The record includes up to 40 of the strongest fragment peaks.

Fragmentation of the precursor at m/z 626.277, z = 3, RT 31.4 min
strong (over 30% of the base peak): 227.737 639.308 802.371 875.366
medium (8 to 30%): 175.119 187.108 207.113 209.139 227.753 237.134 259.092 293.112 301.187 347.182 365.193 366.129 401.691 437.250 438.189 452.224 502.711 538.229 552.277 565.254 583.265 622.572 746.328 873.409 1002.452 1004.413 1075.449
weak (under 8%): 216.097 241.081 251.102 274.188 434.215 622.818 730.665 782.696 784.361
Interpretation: HVQSMYEEAYSDYVR 0.99
Modifications: none
Calculated monoisotopic mass: 1875.8098 Da
Neutral mass: 1875.809 Da
Labelled peaks:
mz,ion
175.12,y1
209.14,a2
216.10,int(QS)
237.13,b2
241.08,int(EE-H2O)
251.10,int(YS)
259.09,int(EE)
274.19,y2
293.11,int(YE)
347.18,b3-H2O
365.19,b3
366.13,int(YSD)
401.69,y6++
434.22,b4-H2O
437.25,y3
438.19,b7++
452.22,b4
502.71,b8++
538.23,b9++
552.28,y4
565.25,b5-H2O
583.27,b5
639.31,y5
746.33,b6
784.36,y6-H2O
802.37,y6
873.41,y7
875.37,b7
1002.45,y8
1004.41,b8
1075.45,b9

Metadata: Digestion of the proteins employed trypsin. Precursors were fragmented using HCD.